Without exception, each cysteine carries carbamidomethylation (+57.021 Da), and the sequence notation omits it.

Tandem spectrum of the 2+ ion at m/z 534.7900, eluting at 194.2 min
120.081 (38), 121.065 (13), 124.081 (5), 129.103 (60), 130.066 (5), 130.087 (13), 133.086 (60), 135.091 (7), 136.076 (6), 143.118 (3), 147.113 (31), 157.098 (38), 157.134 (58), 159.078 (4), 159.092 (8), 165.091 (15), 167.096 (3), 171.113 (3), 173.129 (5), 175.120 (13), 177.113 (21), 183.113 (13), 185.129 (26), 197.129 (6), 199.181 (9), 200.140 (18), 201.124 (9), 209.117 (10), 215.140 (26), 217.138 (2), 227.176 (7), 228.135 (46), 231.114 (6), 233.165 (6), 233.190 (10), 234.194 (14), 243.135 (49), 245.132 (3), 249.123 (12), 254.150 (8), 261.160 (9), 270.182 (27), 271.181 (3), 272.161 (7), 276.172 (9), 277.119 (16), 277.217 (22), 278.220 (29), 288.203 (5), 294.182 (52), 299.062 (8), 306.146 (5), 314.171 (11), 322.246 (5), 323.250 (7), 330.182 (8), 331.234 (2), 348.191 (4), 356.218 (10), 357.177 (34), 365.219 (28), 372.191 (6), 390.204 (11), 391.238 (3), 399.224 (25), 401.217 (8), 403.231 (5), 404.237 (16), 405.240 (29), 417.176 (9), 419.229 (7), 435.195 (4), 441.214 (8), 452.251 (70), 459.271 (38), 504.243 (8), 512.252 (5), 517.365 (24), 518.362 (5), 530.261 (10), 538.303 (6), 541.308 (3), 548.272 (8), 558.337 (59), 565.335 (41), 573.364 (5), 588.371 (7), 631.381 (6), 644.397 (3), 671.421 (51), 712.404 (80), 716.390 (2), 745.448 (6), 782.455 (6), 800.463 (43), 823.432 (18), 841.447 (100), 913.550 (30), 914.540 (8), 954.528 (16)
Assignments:
147.113  y1 +K
294.182  y2 +F
365.219  y3 +A
452.251  y4 +S
565.335  y5 +L
712.404  y6 +F
841.447  y7 +E
954.528  y8 +I
228.135  b2 +[Carbamyl]-AI
357.177  b3 +E
504.243  b4 +F
129.103  y1-18
130.087  y1-17
276.172  y2-18
348.191  y3-17
823.432  y7-18
200.140  a2
254.150  int. LSA-18
272.161  int. LSA
306.146  int. SAF
372.191  int. IEF-18
390.204  int. IEF
419.229  int. FLSA
120.081  imm F
Rank 1: [Carbamyl]-AIEFLSAFK
Conf.: 0.99
Mass error: +0.3 ppm
Cleavages seen: 8 of 8
Protein: tRNA (guanine(37)-N(1))-methyltransferase (TRMT5, Q32P41)
Position in protein: 392-400
Species: Homo sapiens
Neutral mass: 1067.565 Da
Probably mixed in: ADIWSLGITAIELAK, charge 3, m/z 534.30; its peaks: y3 331.234, y5 573.364, y6 644.397, y7 745.448

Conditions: The sample derives from Homo sapiens. Recorded for this sample: run type: fraction series; strain: HEK293; material: cells; dose: 250 µg peptide; fraction: 02. Cleavage enzyme: trypsin. The technique used to fragment the peptides was HCD.